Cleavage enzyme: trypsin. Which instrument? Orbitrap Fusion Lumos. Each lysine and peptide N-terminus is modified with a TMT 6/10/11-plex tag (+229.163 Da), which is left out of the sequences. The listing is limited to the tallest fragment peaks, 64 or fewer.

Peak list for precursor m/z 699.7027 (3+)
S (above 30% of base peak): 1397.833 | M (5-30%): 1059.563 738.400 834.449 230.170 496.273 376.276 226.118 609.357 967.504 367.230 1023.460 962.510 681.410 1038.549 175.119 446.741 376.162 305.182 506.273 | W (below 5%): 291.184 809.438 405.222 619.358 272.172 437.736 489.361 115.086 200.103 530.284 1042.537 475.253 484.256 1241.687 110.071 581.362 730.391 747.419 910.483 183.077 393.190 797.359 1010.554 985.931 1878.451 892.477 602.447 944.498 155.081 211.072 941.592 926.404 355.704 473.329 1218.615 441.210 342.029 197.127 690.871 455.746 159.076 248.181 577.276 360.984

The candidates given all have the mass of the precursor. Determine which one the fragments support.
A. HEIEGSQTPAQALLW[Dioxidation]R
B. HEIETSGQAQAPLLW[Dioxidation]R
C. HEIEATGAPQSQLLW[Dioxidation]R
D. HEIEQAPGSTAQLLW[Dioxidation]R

Option C. The matched b and y ions number 9 for A, 9 for B, 21 for C and 10 for D.

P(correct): 90%
Assigned peaks:
110.071,imm H
159.076,internal-TG
175.119,y1+
226.118,internal-PQ
230.170,tag ion
305.182,b3++
367.230,b1+
376.162,y2-NH3+
393.190,y2+
405.222,b5++
441.210,internal-PQSQ
446.741,b6-H2O++
455.746,b6++
475.253,b7-H2O++
484.256,b7++
496.273,b2+
506.273,y3+
530.284,y8++
581.362,a3+
609.357,b3+
619.358,y4+
730.391,y5-NH3+
738.400,b4+
747.419,y5+
809.438,b5+
834.449,y6+
892.477,b6-H2O+
910.483,b6+
944.498,y7-H2O+
962.510,y7+
967.504,b7+
1010.554,a8+
1038.549,b8+
1042.537,y8-NH3+
1059.563,y8+